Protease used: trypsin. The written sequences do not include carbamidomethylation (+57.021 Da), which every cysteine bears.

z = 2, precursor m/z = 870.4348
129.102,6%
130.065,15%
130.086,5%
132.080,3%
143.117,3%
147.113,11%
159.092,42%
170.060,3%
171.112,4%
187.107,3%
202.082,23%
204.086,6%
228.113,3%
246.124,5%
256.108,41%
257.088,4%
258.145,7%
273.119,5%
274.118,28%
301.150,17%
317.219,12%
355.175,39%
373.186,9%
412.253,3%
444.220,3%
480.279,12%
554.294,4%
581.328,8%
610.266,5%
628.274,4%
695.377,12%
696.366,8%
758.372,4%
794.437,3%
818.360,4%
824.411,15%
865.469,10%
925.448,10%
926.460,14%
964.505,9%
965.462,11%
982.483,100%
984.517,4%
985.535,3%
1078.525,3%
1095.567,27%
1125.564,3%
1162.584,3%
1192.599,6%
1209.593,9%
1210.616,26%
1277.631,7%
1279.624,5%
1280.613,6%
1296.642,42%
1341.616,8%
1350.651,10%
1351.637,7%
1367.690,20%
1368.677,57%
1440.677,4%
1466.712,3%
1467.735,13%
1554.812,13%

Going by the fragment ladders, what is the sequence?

The precursor ion (m/z 870.4348, charge 2+) has a neutral mass of 1738.855 Da.

y ladder as read from the C-terminus, with water plus a proton (19.018) as the base:
y1 147.113: +128.095 = K
y3 317.219: +170.106 = a gap that may be A + V, or G + L/I (this step gives no order)
y4 480.279: +163.060 = Y
y5 581.328: +101.049 = T
y6 695.377: +114.049 = N
y7 824.411: +129.034 = E
y8 925.448: +101.037 = T
y9 982.483: +57.035 = G
y10 1095.567: +113.084 = L/I
y11 1209.593: +114.026 = N
y12 1296.642: +87.049 = S
y13 1367.690: +71.048 = A
From: last y ion; to: whole peptide (MH+); difference: 372.17 = a gap consistent with W + W

Series: b; read from: N-terminus; start: a proton (1.007):
b2 274.118: +273.111 = a gap that may be C(+57.02) + L/I, or S + W (this step gives no order)
b3 373.186: +99.068 = V
b4 444.220: +71.034 = A
b(n) 758.372: +314.152 = a gap that may be Q + W (this step gives no order)

Together the steps give <273.111>VASNLGTENTY<170.106>K, with each open stretch written as its mass. Leu and Ile weigh the same, so both are written L.

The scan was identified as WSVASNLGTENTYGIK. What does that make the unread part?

WS accounts for the 273.111 gap (calc. 273.111).
GI accounts for the 170.106 gap (calc. 170.106).
Calculated mass 1738.853 Da; observed 1738.855 Da.

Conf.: secure
Ion assignments: y9+ at 982.483 | y12+ at 1296.642 | immonium W at 159.092 | b2-H2O+ at 256.108 | b3-H2O+ at 355.175 | b2+ at 274.118 | y10+ at 1095.567 | internal-SN at 202.082 | y13+ at 1367.690 | y7+ at 824.411 | y4+ at 480.279 | y6+ at 695.377 | y3+ at 317.219 | y1+ at 147.113 | y9-NH3+ at 965.462 | y13-NH3+ at 1350.651 | y8+ at 925.448 | y11+ at 1209.593 | b3+ at 373.186 | y5+ at 581.328 | internal-SVA at 258.145 | y1-H2O+ at 129.102 | y11-NH3+ at 1192.599 | y12-NH3+ at 1279.624 | a2+ at 246.124 | y1-NH3+ at 130.086 | internal-ASN at 273.119 | b6-NH3+ at 628.274 | b7+ at 758.372 | internal-VA at 171.112 | internal-VA-CO at 143.117 | b4+ at 444.220 | internal-SV at 187.107 | y10-NH3+ at 1078.525